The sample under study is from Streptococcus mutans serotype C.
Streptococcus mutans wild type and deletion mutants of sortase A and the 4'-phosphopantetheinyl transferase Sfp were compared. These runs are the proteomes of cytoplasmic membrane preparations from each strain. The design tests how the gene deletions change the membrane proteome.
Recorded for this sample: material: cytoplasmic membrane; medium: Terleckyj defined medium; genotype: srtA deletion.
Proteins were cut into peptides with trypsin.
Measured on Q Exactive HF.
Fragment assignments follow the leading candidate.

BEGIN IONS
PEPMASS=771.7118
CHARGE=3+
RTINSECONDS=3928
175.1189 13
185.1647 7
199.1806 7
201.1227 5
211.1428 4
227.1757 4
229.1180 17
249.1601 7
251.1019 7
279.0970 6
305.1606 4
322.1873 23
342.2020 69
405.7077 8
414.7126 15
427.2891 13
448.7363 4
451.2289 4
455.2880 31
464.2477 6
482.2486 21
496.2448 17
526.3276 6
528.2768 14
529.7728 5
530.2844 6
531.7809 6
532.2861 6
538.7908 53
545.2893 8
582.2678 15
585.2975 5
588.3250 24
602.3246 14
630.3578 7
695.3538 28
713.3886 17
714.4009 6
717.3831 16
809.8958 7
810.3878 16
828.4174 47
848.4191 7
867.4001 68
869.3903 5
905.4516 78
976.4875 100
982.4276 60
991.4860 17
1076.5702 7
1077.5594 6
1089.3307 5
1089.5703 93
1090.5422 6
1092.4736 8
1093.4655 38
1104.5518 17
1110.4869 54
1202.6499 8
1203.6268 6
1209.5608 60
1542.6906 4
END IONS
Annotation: 175.1189 y1, 322.1873 y2, 451.2289 y3, 582.2678 y4, 695.3538 y5, 810.3878 y6, 867.4001 y7, 982.4276 y8, 1110.4869 y9, 1209.5608 y10, 528.2768 b4, 585.2975 b5, 713.3886 b6, 828.4174 b7, 414.7126 b7²⁺, 991.4860 b8, 496.2448 b8²⁺, 1203.6268 b10, 602.3246 b10²⁺, 809.8958 b14²⁺, 305.1606 y2-NH3, 1092.4736 y9-H2O, 1093.4655 y9-NH3, 405.7077 b7-H2O²⁺, 201.1227 int(DI-CO), 229.1180 int(DI), 251.1019 int(DY-CO), 279.0970 int(DY)
ID: LREEGKDYIVQDGDIMEFR (very high)
Modifications: none; Chemical formula: C100H157N27O34S; Calculated mass: 2312.1107 Da; Error: +1.2 ppm; Share of listed intensity explained: 47%; Backbone bonds with an ion: 15 of 18; Order not fixed by the main ion series: L1-E4